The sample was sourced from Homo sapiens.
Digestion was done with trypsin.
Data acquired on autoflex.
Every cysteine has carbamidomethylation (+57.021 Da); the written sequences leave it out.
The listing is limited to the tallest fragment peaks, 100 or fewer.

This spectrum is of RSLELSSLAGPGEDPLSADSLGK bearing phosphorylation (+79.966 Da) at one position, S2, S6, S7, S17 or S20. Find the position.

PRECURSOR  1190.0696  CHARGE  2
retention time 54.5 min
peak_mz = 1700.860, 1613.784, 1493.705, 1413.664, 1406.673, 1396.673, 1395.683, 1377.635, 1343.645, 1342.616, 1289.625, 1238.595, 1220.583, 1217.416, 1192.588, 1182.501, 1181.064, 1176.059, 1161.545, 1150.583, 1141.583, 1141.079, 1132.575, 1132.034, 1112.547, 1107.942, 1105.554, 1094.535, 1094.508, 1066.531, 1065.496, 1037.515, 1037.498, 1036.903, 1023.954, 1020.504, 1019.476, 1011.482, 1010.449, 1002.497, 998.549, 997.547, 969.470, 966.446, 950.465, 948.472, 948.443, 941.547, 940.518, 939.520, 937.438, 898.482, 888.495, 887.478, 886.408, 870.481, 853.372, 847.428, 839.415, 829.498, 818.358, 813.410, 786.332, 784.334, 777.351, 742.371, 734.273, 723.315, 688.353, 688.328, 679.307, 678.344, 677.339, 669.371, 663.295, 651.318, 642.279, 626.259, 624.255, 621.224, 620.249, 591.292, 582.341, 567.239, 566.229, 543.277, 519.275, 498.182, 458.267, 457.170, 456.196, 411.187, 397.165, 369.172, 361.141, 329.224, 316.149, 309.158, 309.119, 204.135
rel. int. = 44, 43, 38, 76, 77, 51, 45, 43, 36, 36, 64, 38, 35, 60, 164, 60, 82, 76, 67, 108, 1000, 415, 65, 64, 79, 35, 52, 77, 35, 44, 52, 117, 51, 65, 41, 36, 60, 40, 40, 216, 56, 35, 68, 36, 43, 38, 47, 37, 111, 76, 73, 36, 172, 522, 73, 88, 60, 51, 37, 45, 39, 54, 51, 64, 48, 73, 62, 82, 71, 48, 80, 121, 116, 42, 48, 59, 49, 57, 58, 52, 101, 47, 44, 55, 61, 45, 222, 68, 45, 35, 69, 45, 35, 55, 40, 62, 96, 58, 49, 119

The observation of b4 at 566.229, b5 at 679.307 and y18 at 1700.860 is consistent with S2 and inconsistent with S6. Placement on S2 fits b4 at 566.229, b5 at 679.307 and y18 at 1700.860; placement on S7 does not. Modification at S2 explains y7 at 677.339, y9 at 887.478 and y10 at 1002.497; modification at S17 does not. The answer is S2, corresponding to RS[+79.9663]LELSSLAGPGEDPLSADSLGK.

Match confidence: probable
Peak identities: 204.135 is y2, 519.275 is y5, 677.339 is y7, 887.478 is y9, 1002.497 is y10, 1342.616 is y14, 1413.664 is y15, 1613.784 is y17, 1700.860 is y18, 566.229 is b4, 679.307 is b5, 853.372 is b7, 966.446 is b8, 1037.498 is b9, 1094.535 is b10, 1377.635 is b13, 1395.683 is y15-18, 1396.673 is y15-17, 948.443 is b8-18, 939.520 is b9-98, 1019.476 is b9-18, 886.408 is b17-18^2, 651.318 is a5, 1141.079 is prec-98^2, 1181.064 is prec-18^2, 316.149 is int DSL, 1141.583 is prec-98^2 13C